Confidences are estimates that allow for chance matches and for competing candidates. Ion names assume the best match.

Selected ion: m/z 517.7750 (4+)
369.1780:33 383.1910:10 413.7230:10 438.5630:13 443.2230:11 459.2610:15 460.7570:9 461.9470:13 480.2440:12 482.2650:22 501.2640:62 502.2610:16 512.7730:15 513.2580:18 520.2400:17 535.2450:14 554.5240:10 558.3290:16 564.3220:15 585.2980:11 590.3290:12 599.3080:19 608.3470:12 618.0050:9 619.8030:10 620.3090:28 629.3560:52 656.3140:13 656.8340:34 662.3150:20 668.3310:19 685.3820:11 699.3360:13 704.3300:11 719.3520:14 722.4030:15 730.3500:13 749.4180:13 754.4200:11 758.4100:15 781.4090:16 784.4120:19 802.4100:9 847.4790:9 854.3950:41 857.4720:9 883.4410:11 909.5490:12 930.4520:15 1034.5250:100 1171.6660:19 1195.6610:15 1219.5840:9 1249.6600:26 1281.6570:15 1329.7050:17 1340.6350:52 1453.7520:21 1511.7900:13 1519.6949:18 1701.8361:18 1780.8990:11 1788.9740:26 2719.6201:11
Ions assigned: 1034.5250 precursor^2, 501.2640 y4, 629.3560 y5, 1340.6350 b13, 854.3950 b8, 656.8340 y12-17^2, 369.1780 b3, 620.3090 b12^2, 482.2650 b4, 662.3150 b13-17^2, 599.3080 y11-17^2, 668.3310 b6, 784.4120 b15^2, 513.2580 precursor-18^4, 1329.7050 y12, 502.2610 y4 iso1, 758.4100 y14^2, 564.3220 y10^2, 749.4180 y14-18^2, 618.0050 b17^3
What it could be:
1. RPDIADADSRAATVKQRPT | 99%
Modifications: none; Share of listed intensity explained: 50%; Bond coverage: 12 of 18; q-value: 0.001; Order not fixed by the main ion series: R1-D3, R10-A12, Q16-R17, P18-T19

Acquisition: The origin of the sample is Rattus norvegicus. Fast-scan cyclic voltammetry at carbon microelectrodes was used to co-detect dopamine and met-enkephalin release in rat striatal slices under electrical stimulation of varying parameters. Peptides released from slices were captured on C18 microbeads and analysed by mass spectrometry to validate the enkephalin signals. Sample details: material: striatal slice releasate; extract: C18 microbead capture. Protease: none. MS/MS acquired on timsTOF Pro 2.